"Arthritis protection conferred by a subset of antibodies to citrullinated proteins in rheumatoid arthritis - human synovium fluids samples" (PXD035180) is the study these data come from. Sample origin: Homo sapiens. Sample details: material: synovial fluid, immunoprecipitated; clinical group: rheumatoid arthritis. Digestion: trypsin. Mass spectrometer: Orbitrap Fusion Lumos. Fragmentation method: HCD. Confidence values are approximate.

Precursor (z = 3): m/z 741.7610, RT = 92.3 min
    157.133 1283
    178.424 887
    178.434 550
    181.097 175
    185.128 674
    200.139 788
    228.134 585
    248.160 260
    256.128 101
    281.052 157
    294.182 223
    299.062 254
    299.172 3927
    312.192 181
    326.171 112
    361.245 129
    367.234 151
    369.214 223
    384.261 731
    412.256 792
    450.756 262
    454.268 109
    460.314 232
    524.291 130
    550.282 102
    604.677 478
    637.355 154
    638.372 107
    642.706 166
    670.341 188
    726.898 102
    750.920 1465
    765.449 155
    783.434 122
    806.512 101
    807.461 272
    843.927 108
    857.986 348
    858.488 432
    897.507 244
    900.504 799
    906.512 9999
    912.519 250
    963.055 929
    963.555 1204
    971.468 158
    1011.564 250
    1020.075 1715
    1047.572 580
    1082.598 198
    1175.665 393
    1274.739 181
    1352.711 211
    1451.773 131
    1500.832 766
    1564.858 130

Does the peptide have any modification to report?
No.

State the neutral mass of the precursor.
The expression (m/z − 1.00728) × 3 evaluates to 2222.261 Da.

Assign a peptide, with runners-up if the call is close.
ALNLPTLPEVKFPEVDVLTK
Estimated probability: 99%
Other possibilities: none in contention

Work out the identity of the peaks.
y16++ = 906.512, b3 = 299.172, y18++ = 1020.075, y13++ = 750.920, a2 = 157.133, y17++ 13C = 963.555, y17++ = 963.055, y8 = 900.504, b4 = 412.256, int(LN-CO) = 200.139, y13 = 1500.832, a4 = 384.261, b2 = 185.128, int(LN) = 228.134, y9 = 1047.572, y15++ 13C = 858.488, y10 = 1175.665, y15++ = 857.986, y14++ = 807.461, y8++ = 450.756, y2 = 248.160, y18-NH3++ = 1011.564, y16-H2O++ = 897.507, y4 = 460.314, int(LPT-H2O) = 294.182, int(LPT) = 312.192, y11 = 1274.739, int(PTLPEV) = 637.355, y9++ = 524.291, y3 = 361.245, int(PEV) = 326.171, int(PEVK) = 454.268

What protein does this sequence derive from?
Apolipoprotein B-100 (APOB, P04114), residues 3780 to 3799.

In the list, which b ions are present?
b2, b3 and b4.

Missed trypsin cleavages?
1 skipped, after K11.

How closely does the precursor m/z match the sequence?
Compared with the calculated m/z (741.7594), the error amounts to +2.2 ppm.